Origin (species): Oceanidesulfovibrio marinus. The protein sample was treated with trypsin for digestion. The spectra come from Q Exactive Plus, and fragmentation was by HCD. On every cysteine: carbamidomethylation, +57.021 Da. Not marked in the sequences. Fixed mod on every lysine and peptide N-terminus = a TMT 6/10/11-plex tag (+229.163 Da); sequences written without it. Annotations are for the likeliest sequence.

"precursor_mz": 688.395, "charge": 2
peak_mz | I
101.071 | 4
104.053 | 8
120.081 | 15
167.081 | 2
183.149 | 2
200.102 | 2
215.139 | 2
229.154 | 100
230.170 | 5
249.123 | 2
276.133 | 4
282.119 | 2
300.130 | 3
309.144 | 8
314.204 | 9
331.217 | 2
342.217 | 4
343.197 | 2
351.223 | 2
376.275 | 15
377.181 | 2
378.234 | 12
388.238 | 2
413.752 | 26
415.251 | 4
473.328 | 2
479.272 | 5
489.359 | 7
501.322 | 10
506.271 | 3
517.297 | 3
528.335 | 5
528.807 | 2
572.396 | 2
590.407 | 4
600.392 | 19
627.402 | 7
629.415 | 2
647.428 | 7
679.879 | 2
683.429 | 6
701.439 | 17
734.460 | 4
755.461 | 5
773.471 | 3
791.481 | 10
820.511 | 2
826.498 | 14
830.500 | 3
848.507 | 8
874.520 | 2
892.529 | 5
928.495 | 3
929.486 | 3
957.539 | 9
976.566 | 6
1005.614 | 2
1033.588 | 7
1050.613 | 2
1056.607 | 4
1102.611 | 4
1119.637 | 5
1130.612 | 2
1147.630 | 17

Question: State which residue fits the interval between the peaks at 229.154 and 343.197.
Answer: The observed gap, 114.043, agrees with the residue mass of asparagine (N), 114.043.

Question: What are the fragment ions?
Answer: y2 at 229.15; y3 at 343.20; b1 at 331.22; b2 at 388.24; b3 at 501.32; b4 at 600.39; b5 at 701.44; b6 at 848.51; b7 at 976.57; b8 at 1033.59; b9 at 1147.63; b5-H2O at 683.43; b6-H2O at 830.50; b9-NH3 at 1130.61; a3 at 473.33; a4 at 572.40; a6 at 820.51; a9 at 1119.64; precursor-NH3++ at 679.88; int. TF at 249.12; int. FQ at 276.13; int. QGN at 300.13; int. LVT at 314.20; int. TFQ at 377.18; Imm-Q at 101.07; Imm-F at 120.08; tag ion at 230.17

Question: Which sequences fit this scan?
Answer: {"TGLVTFQGNPL": "very strong"}

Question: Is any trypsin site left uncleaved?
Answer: It has none.

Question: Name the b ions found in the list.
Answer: b1, b2, b3, b4, b5, b6, b7, b8 and b9.